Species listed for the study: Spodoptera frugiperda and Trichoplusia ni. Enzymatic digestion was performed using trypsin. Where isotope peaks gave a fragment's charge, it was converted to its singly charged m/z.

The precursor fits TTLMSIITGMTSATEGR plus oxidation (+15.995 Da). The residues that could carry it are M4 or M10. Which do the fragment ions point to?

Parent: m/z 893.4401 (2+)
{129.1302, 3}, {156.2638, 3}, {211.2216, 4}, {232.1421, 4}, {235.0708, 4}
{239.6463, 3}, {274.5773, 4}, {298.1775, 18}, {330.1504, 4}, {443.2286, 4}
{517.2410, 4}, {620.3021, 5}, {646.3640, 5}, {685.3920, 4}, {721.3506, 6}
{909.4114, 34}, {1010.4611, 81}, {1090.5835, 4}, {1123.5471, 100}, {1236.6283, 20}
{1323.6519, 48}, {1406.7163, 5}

Judged by y10 at 1010.4611, y11 at 1123.5471 and y13 at 1323.6519, the fit is to M4 and not to M10. Localized to M4: TTLM(+15.99)SIITGMTSATEGR.

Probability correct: 99%
Peak assignments:
* 232.1421 = y2
* 620.3021 = y6
* 721.3506 = y7
* 909.4114 = y9
* 1010.4611 = y10
* 1123.5471 = y11
* 1236.6283 = y12
* 1323.6519 = y13
* 298.1775 = b3-H2O